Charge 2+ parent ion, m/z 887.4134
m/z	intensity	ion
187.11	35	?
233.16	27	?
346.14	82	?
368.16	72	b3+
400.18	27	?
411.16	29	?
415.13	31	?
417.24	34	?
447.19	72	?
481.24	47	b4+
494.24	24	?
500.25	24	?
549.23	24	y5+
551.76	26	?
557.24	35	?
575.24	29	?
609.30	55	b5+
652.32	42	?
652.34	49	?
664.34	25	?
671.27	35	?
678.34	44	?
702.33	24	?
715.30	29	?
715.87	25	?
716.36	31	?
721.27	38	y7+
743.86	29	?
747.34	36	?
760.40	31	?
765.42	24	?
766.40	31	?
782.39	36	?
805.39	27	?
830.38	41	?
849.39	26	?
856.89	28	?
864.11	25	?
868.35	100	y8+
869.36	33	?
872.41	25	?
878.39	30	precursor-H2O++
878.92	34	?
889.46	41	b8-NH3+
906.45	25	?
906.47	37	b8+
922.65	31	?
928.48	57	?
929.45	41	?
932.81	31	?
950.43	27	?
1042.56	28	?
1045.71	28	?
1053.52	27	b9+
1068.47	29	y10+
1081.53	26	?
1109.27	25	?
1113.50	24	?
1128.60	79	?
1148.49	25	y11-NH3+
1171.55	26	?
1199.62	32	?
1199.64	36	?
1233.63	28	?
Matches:
#1 GYFIQPTVFGDVQDGM 85%
Elemental formula: C81H116N18O25S
Explained intensity: 23%
Backbone bonds with an ion: 7 of 15
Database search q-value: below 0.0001
Protein match: Aldehyde dehydrogenase, mitochondrial (ALDH2, P05091)
Protein's organism: Homo sapiens
Order taken from the database: G1-F3, T7-V8, G10-D11, V12-M16

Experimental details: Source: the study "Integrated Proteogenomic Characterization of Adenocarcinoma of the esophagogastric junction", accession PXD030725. Organism: Homo sapiens. Sample details: material: esophagogastric junction tissue. Proteins were proteolysed with trypsin. Spectrometer: autoflex.